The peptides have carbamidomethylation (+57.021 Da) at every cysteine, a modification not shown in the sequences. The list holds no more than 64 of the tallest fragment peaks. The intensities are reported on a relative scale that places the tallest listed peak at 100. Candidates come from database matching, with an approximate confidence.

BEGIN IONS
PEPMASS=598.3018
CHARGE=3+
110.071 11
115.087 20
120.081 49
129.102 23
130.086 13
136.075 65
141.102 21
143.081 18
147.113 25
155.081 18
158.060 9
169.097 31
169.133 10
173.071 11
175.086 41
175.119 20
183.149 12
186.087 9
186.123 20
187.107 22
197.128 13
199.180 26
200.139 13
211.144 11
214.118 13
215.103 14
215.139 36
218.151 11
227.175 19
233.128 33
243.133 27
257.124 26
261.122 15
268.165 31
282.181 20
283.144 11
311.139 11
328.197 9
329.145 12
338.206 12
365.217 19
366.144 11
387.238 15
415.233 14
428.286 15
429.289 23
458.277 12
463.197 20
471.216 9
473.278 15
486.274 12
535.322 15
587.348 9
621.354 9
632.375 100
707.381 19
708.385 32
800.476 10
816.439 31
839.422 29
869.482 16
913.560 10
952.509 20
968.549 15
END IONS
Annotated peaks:
- y1, 147.113
- y2, 218.151
- y3, 365.217
- y5, 535.322
- y5^2, 268.165
- y6, 632.375
- b2, 143.081
- b3, 257.124
- b5, 471.216
- y1-18, 129.102
- y1-17, 130.086
- y2-18, 200.139
- a2, 115.087
- internal-NVD, 329.145
- internal-PGLF, 415.233
- internal-PYW[+15.9949], 463.197
- internal-PGLFA, 486.274
- immonium F, 120.081
- immonium Y, 136.075
Putative peptide: AANVDVEPYW[+15.9949]PGLFAK [favoured, 65%]; else AANVDVEP[+15.9949]YWPGLFAK [outside chance, 5%]
The fragments leave the site open.

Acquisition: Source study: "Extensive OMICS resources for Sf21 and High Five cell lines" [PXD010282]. Species in the dataset: Spodoptera frugiperda and Trichoplusia ni. Sample details: strain: Sf21; material: cells; extract: tryptic peptides, high pH reversed-phase prefractionated; method: MaxQuant Andromeda peak list, HCD FTMS. Proteolytic enzyme: trypsin. Fragments with a clear isotope pattern were recalculated as singly charged ions.